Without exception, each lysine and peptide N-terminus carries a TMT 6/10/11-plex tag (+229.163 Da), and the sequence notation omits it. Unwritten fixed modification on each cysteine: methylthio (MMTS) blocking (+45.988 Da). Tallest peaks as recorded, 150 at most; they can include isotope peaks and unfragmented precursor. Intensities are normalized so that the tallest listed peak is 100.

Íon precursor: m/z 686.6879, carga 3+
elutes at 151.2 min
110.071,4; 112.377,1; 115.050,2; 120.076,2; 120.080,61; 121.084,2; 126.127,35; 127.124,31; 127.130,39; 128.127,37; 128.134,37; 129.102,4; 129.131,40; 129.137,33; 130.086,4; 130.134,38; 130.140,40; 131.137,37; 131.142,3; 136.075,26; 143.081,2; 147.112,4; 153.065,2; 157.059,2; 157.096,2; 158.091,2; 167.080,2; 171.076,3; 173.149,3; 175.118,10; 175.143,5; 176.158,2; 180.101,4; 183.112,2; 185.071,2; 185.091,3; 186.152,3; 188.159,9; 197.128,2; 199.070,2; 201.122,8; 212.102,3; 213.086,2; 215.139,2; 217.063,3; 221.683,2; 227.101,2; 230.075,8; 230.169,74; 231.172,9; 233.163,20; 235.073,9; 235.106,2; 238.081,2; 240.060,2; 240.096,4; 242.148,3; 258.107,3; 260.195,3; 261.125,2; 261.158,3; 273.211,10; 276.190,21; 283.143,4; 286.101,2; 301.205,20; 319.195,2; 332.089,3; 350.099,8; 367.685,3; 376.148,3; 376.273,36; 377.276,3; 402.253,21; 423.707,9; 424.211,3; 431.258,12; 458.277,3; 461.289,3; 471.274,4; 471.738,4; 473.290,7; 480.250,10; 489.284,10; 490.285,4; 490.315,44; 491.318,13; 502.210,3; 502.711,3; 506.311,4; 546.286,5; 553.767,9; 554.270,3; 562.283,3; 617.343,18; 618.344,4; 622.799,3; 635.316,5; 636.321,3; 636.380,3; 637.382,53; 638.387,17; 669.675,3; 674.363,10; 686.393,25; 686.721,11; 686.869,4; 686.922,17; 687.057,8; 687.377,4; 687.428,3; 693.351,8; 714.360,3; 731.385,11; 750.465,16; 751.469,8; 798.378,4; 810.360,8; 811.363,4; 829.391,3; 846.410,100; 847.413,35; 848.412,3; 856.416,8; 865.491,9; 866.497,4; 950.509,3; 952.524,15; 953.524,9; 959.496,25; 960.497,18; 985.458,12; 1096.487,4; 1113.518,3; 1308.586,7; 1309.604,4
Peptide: ATSQGGDLM[Oxidation]SDLFNK, very high, 99%
Modified residues: oxidation on M9 | Chemical formula: C82[13C]8H146N20[15N]2O30S | Calculated mass: 2057.0505 Da | Share of listed intensity explained: 74% | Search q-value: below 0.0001 | Precursor neutral mass: 2057.042 Da
Annotation: 846.41 -> b7; 230.17 -> tag ion; 120.08 -> immonium F; 637.38 -> y3; 490.32 -> y2; 129.13 -> reporter; 130.14 -> reporter; 127.13 -> reporter; 130.13 -> reporter; 131.14 -> reporter; 128.13 -> reporter; 128.13 -> reporter; 376.27 -> y1; 126.13 -> reporter; 847.41 -> b7 13C; 129.14 -> reporter; 127.12 -> reporter; 959.50 -> b8; 402.25 -> b2; 233.16 -> int(LF-CO); 301.21 -> b1; 617.34 -> b4; 960.50 -> b8 13C; 638.39 -> y3 13C; 750.47 -> y4; 952.52 -> y6; 491.32 -> y2 13C; 731.39 -> b6; 489.28 -> b3; 674.36 -> b5; 273.21 -> a1; 235.07 -> int(M[Oxidation]S); 865.49 -> y5; 953.52 -> y6 13C; 231.17 -> tag ion 13C; 350.10 -> int(M[Oxidation]SD); 751.47 -> y4 13C; 230.08 -> int(GGD); 473.29 -> y2-NH3; 1308.59 -> b11; 471.27 -> b3-H2O; 866.50 -> y5 13C; 618.34 -> b4 13C; 490.29 -> b3 13C; 848.41 -> b7 13C2; 377.28 -> y1 13C; 829.39 -> b7-NH3; 332.09 -> int(M[Oxidation]SD-H2O); 261.16 -> int(LF); 714.36 -> b6-NH3; 461.29 -> a3; 217.06 -> int(M[Oxidation]S-H2O); 376.15 -> int(DLM[Oxidation]); 131.14 -> reporter; 261.13 -> int(LM[Oxidation]); 319.20 -> y3++; 121.08 -> immonium F 13C; 115.05 -> int(GG)

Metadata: The study covers Mus musculus and Rattus norvegicus. Proteins were subjected to digestion with trypsin. MS/MS acquired on Q Exactive HF.